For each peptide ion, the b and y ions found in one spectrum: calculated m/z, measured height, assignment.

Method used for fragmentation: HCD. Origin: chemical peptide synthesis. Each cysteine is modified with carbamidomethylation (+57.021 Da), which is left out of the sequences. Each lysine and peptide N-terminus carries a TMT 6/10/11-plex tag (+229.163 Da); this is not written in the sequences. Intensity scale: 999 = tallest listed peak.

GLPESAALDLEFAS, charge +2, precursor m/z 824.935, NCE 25
    177.087;59 <y2>
    324.155;255 <y3>
    400.276;392 <b2>
    453.198;59 <y4>
    626.371;353 <b4>
    681.309;39 <y6>
    713.403;157 <b5>
    784.440;706 <b6>
    855.477;882 <b7>
    968.561;803 <b8>
    1083.588;999 <b9>
    1196.672;314 <b10>
    1325.715;627 <b11>

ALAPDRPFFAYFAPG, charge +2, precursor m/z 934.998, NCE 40
    173.092;999 <y2>
    244.129;110 <y3>
    301.207;539 <b1>
    414.291;450 <b2>
    485.328;609 <b3>
    549.319;40 <b8(2+)>
    622.853;130 <b9(2+)>
    658.372;340 <b10(2+)>
    697.408;240 <b5>
    739.903;360 <b11(2+)>
    813.438;150 <b12(2+)>
    848.956;50 <b13(2+)>
    853.509;30 <b6>
    1172.589;150 <y10>
    1244.699;20 <b9>
    1315.736;50 <b10>
    1384.668;90 <y12>
    1455.706;60 <y13>
    1478.799;40 <b11>
    1568.790;50 <y14>
    1625.868;20 <b12>
    1696.905;10 <b13>

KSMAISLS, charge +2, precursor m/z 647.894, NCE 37
    219.134;40 <y2>
    438.772;999 <b4(2+)>
    495.315;619 <b5(2+)>
    538.831;799 <b6(2+)>
    587.428;40 <b1>
    595.373;70 <b7(2+)>
    674.460;20 <b2>
    805.501;60 <b3>
    876.538;120 <b4>
    989.622;40 <b5>
    1076.654;30 <b6>

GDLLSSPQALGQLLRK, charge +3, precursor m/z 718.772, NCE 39
    266.692;10 <y2(2+)>
    287.192;90 <b1>
    323.234;20 <y3(2+)>
    376.276;400 <y1>
    379.776;30 <y4(2+)>
    402.219;999 <b2>
    443.805;20 <y5(2+)>
    472.316;60 <y6(2+)>
    515.303;529 <b3>
    528.858;40 <y7(2+)>
    532.377;40 <y2>
    564.377;60 <y8(2+)>
    628.387;500 <b4>
    645.461;50 <y3>
    676.932;360 <y10(2+)>
    715.419;430 <b5>
    720.448;140 <y11(2+)>
    758.545;50 <y4>
    763.964;210 <y12(2+)>
    802.451;659 <b6>
    820.506;120 <y13(2+)>
    877.049;160 <y14(2+)>
    886.604;40 <y5>
    890.020;60 <b15(2+)>
    934.562;30 <y15(2+)>
    943.625;280 <y6>
    1027.562;130 <b8>
    1056.709;150 <y7>
    1098.599;120 <b9>
    1127.746;140 <y8>
    1211.683;50 <b10>
    1255.805;60 <y9>
    1268.705;40 <b11>
    1352.858;310 <y10>
    1439.890;100 <y11>
    1526.922;170 <y12>
    1622.932;20 <b14>
    1640.006;60 <y13>

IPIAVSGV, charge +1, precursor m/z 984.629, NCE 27
    262.140;30 <y3>
    343.254;999 <b1>
    361.208;20 <y4>
    432.245;50 <y5>
    440.307;40 <b2>
    553.391;270 <b3>
    624.428;400 <b4>
    642.382;849 <y7>
    723.497;619 <b5>
    810.529;250 <b6>
    867.550;90 <b7>

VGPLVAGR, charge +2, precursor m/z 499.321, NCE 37
    175.119;679 <y1>
    232.140;70 <y2>
    303.178;80 <y3>
    329.239;500 <b1>
    386.260;390 <b2>
    402.246;50 <y4>
    483.313;40 <b3>
    515.330;40 <y5>
    596.397;889 <b4>
    612.383;250 <y6>
    669.404;999 <y7>
    695.465;549 <b5>
    766.502;300 <b6>
    823.524;270 <b7>

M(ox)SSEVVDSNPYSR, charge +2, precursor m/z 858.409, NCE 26
    175.119;110 <y1>
    262.151;20 <y2>
    377.206;130 <b1>
    464.238;40 <b2>
    522.267;110 <y4>
    551.270;30 <b3>
    636.310;30 <y5>
    680.312;90 <b4>
    723.342;999 <y6>
    779.381;90 <b5>
    838.369;90 <y7>
    878.449;80 <b6>
    937.437;80 <y8>
    993.476;500 <b7>
    1036.506;100 <y9>
    1080.508;30 <b8>
    1165.548;40 <y10>
    1194.551;120 <b9>
    1252.580;80 <y11>
    1339.612;130 <y12>
    1454.667;10 <b11>
    1541.699;20 <b12>

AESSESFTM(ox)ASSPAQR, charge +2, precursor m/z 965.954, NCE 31
    175.119;549 <y1>
    301.207;430 <b1>
    430.250;999 <b2>
    471.267;709 <y4>
    517.282;390 <b3>
    558.299;609 <y5>
    604.314;180 <b4>
    645.331;400 <y6>
    716.369;500 <y7>
    733.357;649 <b5>
    820.389;440 <b6>
    964.452;380 <y9>
    967.457;410 <b7>
    1068.505;500 <b8>
    1198.552;470 <y11>
    1286.577;120 <b10>
    1327.595;140 <y12>
    1373.609;210 <b11>
    1460.641;200 <b12>
    1501.659;420 <y14>
    1630.701;130 <y15>
    1756.790;180 <b15>

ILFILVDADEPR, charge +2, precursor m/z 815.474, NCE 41
    175.119;230 <y1>
    272.172;999 <y2>
    343.254;400 <b1>
    401.214;230 <y3>
    456.338;350 <b2>
    516.241;20 <y4>
    587.278;340 <y5>
    603.407;380 <b3>
    702.305;30 <y6>
    716.491;280 <b4>
    801.374;30 <y7>
    829.575;160 <b5>
    914.458;50 <y8>
    928.643;30 <b6>
    1027.542;50 <y9>
    1043.670;50 <b7>
    1174.610;70 <y10>
    1229.734;20 <b9>
    1287.694;80 <y11>
    1455.830;10 <b11>

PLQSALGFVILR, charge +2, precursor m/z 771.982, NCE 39
    175.119;999 <y1>
    288.203;77 <y2>
    401.287;77 <y3>
    440.307;461 <b2>
    568.366;307 <b3>
    655.398;230 <b4>
    726.435;384 <b5>
    817.529;77 <y7>
    839.519;538 <b6>
    888.567;154 <y8>
    896.540;615 <b7>
    975.599;307 <y9>
    1043.609;461 <b8>
    1103.657;307 <y10>
    1142.677;307 <b9>
    1216.741;154 <y11>
    1255.761;154 <b10>

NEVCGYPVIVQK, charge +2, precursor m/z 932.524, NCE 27
    344.213;200 <b1>
    376.276;559 <y1>
    473.256;569 <b2>
    504.334;490 <y2>
    572.324;430 <b3>
    603.403;440 <y3>
    716.487;240 <y4>
    732.355;260 <b4>
    789.376;220 <b5>
    815.555;40 <y5>
    912.608;999 <y6>
    952.440;859 <b6>
    1075.671;60 <y7>
    1132.693;120 <y8>
    1148.561;130 <b8>
    1261.645;110 <b9>
    1292.723;160 <y9>
    1360.713;80 <b10>
    1391.792;50 <y10>
    1488.772;50 <b11>